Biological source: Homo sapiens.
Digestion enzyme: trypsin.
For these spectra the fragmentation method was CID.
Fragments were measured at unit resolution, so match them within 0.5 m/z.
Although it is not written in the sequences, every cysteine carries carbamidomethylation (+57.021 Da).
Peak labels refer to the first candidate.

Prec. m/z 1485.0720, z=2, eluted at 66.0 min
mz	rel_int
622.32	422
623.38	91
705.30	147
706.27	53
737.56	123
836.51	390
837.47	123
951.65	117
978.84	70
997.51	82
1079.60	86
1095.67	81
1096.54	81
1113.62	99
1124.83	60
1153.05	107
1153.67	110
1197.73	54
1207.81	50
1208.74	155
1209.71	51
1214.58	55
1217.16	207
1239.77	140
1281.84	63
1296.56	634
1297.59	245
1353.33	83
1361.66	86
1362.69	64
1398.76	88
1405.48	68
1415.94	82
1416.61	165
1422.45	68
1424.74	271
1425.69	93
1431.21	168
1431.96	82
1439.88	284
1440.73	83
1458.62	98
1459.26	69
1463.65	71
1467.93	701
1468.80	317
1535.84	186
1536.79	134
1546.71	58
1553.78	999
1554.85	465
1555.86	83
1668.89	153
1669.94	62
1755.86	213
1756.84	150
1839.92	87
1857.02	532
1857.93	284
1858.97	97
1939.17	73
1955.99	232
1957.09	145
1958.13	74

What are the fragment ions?
y5 = 622.32, y6 +D = 737.56, y7 +V = 836.51, y8 +D = 951.65, y9 +Q = 1079.60, y11 +GC = 1296.56, y12 +K = 1424.74, y13 +E = 1553.78, y14 +D = 1668.89, y15 +S = 1755.86, y16 +T = 1857.02, y17 +V = 1955.99, y17^2 = 978.84, y19^2 +YE = 1124.83, y20^2 +G = 1153.05, y21^2 +Q = 1217.16, y22^2 +E = 1281.84, y23^2 +C = 1361.66, y24^2 +S = 1405.48, b9 = 1113.62, b10 +T = 1214.58, b12 +SD = 1416.61, y13-H2O = 1535.84, y16-NH3 = 1839.92, b6-NH3 = 705.30, b8-NH3 = 997.51, b9-H2O = 1095.67, b9-NH3 = 1096.54, b10-NH3 = 1197.73, y5 iso1 = 623.38, b6-NH3 iso1 = 706.27, y7 iso1 = 837.47, y11 iso1 = 1297.59, y12 iso1 = 1425.69, y13 iso1 = 1554.85, y14 iso1 = 1669.94, y15 iso1 = 1756.84, y16 iso1 = 1857.93, y17 iso1 = 1957.09

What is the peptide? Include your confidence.
CSCEQGYEVTSDEKGCQDVDECASR
Est. probability: 99%

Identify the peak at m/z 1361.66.
m/z 1361.66 is identified as y23^2, representing the last 23 residues (CEQGYEVTSDEKGCQDVDECASR), charge 2+.

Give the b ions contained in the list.
b9, b10 and b12.

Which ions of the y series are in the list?
y5, y6, y7, y8, y9, y11, y12, y13, y14, y15, y16, y17, y19, y20, y21, y22, y23 and y24.

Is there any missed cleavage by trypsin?
1 in total, after K14.